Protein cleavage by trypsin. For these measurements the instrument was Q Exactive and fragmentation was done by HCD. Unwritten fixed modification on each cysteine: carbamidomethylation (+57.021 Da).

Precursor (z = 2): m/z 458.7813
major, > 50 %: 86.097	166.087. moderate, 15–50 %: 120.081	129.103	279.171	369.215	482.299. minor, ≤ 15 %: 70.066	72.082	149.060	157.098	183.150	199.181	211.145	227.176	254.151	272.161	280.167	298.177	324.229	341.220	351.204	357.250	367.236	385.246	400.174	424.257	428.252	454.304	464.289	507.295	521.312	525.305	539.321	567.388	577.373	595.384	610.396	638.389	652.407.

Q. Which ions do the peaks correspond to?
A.
y1	166.087
immonium L/I	86.097
immonium F	120.081
a2	129.103
int(PISAI)	482.299
int(PISA)	369.215
y2	279.171
b2	157.098
int(PI-CO)	183.150
int(PIS)	298.177
immonium P	70.066
int(PISAIL)	595.384
int(PI)	211.145
int(ISA)	272.161
immonium V	72.082
b6	525.305
int(ISAI)	385.246
b3	254.151
b7	638.389
b6-H2O	507.295
b4	367.236
int(PIS-H2O)	280.167
a7	610.396
int(IL)	227.176
int(IL-CO)	199.181

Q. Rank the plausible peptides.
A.
#1 GVPISAILF, probability 0.99

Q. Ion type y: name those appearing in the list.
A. y1 and y2.

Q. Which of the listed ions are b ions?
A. b2, b3, b4, b6 and b7.